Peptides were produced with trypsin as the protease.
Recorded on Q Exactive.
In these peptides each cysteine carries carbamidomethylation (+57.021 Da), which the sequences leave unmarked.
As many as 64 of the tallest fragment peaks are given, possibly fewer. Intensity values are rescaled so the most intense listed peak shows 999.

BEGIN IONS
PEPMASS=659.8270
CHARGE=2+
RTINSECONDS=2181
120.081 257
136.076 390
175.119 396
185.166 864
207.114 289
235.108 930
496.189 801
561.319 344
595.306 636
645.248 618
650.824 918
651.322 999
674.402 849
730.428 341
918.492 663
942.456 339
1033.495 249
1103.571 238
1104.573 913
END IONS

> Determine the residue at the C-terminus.
Arginine, i.e. R.

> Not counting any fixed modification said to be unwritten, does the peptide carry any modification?
Modifications to report: none.

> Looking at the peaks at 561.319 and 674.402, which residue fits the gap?
Taking the difference yields 113.083, in agreement with leucine or isoleucine (L/I), residue mass 113.084.

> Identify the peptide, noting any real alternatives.
ERDEDIALMAR
Probability: 99%

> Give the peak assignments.
y1 (175.119), y5 (561.319), y10++ (595.306), b5 (645.248), precursor-H2O++ (650.824), precursor-H2O++ M+1 (651.322), y6 (674.402), b8 (942.456), y9 (1033.495)

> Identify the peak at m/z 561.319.
The ion observed at m/z 561.319 is y5. It represents the last 5 residues (ALMAR), charge 1+.

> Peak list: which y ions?
y1, y5, y6, y9 and y10.